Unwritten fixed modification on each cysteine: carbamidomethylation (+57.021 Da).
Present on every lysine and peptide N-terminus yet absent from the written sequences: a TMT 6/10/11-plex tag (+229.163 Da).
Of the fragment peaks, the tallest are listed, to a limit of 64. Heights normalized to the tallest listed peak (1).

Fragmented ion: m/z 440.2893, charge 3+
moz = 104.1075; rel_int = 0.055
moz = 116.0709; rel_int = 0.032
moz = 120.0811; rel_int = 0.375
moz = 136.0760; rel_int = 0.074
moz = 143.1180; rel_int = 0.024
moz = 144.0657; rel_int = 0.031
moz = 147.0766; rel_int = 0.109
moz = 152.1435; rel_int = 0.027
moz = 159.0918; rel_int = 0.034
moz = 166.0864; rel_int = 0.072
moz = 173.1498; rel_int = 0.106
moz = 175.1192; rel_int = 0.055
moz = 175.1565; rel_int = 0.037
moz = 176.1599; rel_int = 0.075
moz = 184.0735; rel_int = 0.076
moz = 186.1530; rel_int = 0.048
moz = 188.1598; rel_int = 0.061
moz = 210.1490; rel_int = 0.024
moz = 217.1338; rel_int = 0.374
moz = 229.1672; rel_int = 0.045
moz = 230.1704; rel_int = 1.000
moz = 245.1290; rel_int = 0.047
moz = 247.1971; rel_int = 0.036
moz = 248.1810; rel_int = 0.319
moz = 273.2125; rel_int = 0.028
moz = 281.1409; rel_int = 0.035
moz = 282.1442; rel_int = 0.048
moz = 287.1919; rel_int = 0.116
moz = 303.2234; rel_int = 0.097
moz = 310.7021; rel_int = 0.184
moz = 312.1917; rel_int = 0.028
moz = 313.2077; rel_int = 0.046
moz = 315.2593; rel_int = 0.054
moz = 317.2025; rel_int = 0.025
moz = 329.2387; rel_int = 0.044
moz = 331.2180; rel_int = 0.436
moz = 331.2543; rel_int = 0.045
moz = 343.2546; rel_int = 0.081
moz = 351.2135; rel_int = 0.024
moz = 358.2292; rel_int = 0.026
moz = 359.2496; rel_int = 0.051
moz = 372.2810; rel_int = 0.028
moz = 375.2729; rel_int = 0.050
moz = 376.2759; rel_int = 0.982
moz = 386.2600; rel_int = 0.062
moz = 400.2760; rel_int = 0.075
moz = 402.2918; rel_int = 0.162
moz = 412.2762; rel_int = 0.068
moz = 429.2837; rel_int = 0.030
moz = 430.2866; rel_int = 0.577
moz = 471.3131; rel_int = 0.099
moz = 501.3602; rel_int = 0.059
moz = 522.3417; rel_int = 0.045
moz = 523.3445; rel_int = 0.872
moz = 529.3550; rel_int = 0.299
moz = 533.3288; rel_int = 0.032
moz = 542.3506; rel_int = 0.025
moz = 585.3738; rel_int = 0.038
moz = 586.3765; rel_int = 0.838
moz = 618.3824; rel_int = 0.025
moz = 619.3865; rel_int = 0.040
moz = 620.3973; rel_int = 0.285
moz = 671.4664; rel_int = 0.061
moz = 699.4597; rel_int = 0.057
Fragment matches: 120.0811 imm(F), 217.1338 internal PF-CO, 230.1704 tag ion, 245.1290 internal PF, 303.2234 a1, 310.7021 y3++, 331.2180 b1, 359.2496 y1-NH3, 376.2759 y1, 402.2918 a2, 412.2762 b2-H2O, 430.2866 b2, 501.3602 a3, 523.3445 y2, 529.3550 b3, 586.3765 b4, 620.3973 y3, 671.4664 a5, 699.4597 b5
Ranked matches:
- TVVGLPFK 99%
Modified residues: only the fixed ones
Molecular formula: C58[13C]8H109N11[15N]2O14
Bonds covered: 7 of 7
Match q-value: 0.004
Residues the ladder does not order: none

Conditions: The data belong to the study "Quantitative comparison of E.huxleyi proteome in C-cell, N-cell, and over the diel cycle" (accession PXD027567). Source species: Emiliania huxleyi. Proteins were cut into peptides with trypsin. Acquisition details: instrument Q Exactive HF, fragmentation HCD.